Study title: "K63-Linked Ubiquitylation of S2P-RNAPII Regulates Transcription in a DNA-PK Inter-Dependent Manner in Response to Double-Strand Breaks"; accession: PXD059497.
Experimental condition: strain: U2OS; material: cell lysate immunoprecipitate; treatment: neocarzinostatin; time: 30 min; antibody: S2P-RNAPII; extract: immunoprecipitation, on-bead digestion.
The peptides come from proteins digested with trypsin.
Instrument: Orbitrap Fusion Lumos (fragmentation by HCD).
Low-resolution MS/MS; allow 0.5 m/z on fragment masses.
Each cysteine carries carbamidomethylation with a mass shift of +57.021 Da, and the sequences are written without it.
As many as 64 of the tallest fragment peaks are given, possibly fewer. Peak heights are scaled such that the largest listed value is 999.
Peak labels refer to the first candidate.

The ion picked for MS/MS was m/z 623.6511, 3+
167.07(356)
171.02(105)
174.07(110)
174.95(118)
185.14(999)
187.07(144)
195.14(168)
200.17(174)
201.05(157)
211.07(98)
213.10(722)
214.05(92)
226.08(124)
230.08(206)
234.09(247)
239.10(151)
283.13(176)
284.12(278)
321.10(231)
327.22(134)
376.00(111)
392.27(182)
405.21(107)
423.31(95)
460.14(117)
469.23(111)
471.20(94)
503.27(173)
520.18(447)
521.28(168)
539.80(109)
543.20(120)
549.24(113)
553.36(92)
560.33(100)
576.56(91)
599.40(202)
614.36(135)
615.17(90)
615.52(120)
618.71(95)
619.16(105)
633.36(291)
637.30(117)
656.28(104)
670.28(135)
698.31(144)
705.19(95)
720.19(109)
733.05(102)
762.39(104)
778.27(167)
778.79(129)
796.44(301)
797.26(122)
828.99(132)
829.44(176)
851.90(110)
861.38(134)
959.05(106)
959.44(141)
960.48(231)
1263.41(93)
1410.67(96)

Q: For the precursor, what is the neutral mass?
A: 1867.931 Da, calculated as (m/z − 1.00728) × 3.

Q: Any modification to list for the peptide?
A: No, none to report.

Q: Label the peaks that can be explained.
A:
* 234.09 = y2+ +SK
* 321.10 = y3+ +S
* 392.27 = y4+ +A
* 520.18 = y5+ +Q
* 633.36 = y6+ +I
* 796.44 = y7+ +Y
* 959.44 = y8+ +Y
* 549.24 = y9++ +H
* 599.40 = y10++ +T
* 778.79 = y13++ +KDD
* 828.99 = y14++ +T
* 213.10 = b2+ +VI
* 618.71 = b10++
* 195.14 = b2-H2O+
* 185.14 = a2+
* 521.28 = y5+ 13C
* 797.26 = y7+ 13C

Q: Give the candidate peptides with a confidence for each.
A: VITKDDTHYYIQASSK, 0.99

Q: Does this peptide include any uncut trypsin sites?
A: The number of missed sites is 1: after K4.

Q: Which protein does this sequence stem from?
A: Pleckstrin-2 (PLEK2, Q9NYT0), residues 324 to 339.

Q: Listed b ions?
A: b2 and b10.